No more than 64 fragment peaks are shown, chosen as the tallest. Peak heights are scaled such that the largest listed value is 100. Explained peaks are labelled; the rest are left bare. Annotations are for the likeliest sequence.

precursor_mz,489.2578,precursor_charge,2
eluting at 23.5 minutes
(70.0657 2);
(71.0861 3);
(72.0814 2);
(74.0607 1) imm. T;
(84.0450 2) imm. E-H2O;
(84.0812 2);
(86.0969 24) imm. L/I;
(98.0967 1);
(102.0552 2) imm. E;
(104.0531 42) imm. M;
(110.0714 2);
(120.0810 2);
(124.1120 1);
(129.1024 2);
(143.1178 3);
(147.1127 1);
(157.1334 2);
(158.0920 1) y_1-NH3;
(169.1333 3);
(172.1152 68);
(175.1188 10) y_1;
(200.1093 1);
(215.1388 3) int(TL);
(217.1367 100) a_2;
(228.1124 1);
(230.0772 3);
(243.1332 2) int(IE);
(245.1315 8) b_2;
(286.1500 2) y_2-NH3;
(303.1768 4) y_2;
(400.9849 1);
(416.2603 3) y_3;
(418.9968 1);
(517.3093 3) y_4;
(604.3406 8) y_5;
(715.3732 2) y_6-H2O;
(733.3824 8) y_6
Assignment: MIESTLQR (prob. 0.99)
Chemical formula: C40H72N12O14S | Intensity explained: 69% | Cleavages seen: 6 of 7 | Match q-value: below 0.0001 | Protein's organism: Priestia megaterium | Measured neutral mass: 976.501 Da | Residues whose order the peaks leave open: M1-I2

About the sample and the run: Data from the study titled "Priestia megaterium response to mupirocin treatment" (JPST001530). Organism(s): Priestia megaterium NBRC 15308 = ATCC 14581. Conditions of this sample: strain: NBRC 15308 (ATCC 14581). Proteins were cut into peptides with trypsin. Acquisition instrument: Q Exactive.